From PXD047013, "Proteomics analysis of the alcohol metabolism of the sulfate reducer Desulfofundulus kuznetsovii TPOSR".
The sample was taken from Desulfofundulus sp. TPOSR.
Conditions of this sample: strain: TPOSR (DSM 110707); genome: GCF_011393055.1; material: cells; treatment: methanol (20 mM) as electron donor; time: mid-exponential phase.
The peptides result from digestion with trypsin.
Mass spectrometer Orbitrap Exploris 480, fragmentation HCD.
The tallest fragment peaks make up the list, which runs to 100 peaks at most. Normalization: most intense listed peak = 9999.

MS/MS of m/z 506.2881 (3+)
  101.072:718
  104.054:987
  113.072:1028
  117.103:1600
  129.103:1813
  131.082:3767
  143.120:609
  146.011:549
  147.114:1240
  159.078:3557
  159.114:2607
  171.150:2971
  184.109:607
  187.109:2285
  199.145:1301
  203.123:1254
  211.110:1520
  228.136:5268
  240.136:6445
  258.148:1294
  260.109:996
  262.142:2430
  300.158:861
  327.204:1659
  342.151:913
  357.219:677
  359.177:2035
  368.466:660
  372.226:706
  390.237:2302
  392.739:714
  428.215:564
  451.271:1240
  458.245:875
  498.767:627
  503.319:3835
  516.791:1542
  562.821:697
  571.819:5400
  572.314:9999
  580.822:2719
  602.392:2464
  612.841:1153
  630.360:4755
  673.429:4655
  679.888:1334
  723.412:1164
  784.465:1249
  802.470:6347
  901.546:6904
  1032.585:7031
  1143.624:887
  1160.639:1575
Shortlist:
  ASVVQMVEAVLKDK, 99%
Molecular formula: C66H117N17O21S
Calculated monoisotopic mass: 1515.8331 Da
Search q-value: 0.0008
Protein match: Malate dehydrogenase (mdh, A0A1M6BJ77)
Neutral mass: 1515.842 Da
Termini: one end was not made by the enzyme
Labelled peaks: {"y10-NH3++": 572.314, "y9": 1032.585, "y8": 901.546, "b3-H2O": 240.136, "y7": 802.470, "y10-H2O++": 571.819, "VQ internal": 228.136, "y11++": 630.360, "y6": 673.429, "y4": 503.319, "a2": 131.082, "b2": 159.078, "VV-CO internal": 171.150, "y10++": 580.822, "y5": 602.392, "y2": 262.142, "y3": 390.237, "y3-NH3++": 187.109, "VQM internal": 359.177, "y1-H2O": 129.103, "VVQ internal": 327.204, "y10": 1160.639, "y9++": 516.791, "y12++": 679.888, "VV internal": 199.145, "b3": 258.148, "y7-H2O": 784.465, "y1": 147.114, "y8++": 451.271, "y13++": 723.412, "QM internal": 260.109, "imm M": 104.054, "y10-NH3": 1143.624, "VVQM internal": 458.245, "VEA internal": 300.158, "imm Q": 101.072, "y7-H2O++": 392.739, "y3-H2O": 372.226, "b4": 357.219}